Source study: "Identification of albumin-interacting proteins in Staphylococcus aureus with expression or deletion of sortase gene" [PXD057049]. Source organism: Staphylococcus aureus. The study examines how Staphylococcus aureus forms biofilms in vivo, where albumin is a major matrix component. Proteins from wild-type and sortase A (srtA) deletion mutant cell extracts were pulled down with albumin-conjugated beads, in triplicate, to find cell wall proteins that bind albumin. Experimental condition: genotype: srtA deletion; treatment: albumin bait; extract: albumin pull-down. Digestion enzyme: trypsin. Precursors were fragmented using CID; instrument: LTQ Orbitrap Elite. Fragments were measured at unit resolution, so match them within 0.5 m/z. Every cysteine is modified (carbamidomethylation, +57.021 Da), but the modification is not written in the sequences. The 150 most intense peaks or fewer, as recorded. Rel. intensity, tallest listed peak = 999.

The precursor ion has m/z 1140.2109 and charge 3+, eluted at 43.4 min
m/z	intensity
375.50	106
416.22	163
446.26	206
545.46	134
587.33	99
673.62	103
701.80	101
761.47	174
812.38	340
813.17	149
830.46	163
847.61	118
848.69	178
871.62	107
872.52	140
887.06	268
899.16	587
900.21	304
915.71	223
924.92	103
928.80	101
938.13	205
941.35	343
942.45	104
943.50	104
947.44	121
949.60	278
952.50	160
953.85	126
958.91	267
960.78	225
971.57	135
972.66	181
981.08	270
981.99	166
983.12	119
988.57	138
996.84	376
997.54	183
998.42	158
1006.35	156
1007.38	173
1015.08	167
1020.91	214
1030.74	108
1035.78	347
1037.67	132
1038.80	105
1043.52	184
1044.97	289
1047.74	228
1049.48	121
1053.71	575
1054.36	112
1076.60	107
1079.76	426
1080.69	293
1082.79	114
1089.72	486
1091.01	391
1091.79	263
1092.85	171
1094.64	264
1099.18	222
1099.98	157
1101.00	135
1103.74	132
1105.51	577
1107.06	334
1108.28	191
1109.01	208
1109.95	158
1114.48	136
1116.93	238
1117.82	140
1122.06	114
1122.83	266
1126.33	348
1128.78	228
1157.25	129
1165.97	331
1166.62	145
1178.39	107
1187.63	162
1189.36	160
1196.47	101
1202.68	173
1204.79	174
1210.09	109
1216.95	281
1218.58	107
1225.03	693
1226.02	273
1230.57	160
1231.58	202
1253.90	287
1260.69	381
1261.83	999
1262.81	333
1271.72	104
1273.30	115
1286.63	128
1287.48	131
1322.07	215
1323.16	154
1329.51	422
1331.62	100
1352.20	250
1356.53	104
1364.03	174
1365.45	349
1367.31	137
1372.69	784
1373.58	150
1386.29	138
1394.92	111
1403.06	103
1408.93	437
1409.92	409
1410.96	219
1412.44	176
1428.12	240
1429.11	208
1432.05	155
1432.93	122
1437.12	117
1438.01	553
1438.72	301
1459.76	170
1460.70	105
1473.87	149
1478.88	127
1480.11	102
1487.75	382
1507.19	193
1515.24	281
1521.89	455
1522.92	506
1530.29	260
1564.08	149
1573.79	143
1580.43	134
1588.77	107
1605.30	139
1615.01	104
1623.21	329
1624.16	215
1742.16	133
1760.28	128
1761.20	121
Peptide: unidentified
Neutral mass: 3417.611 Da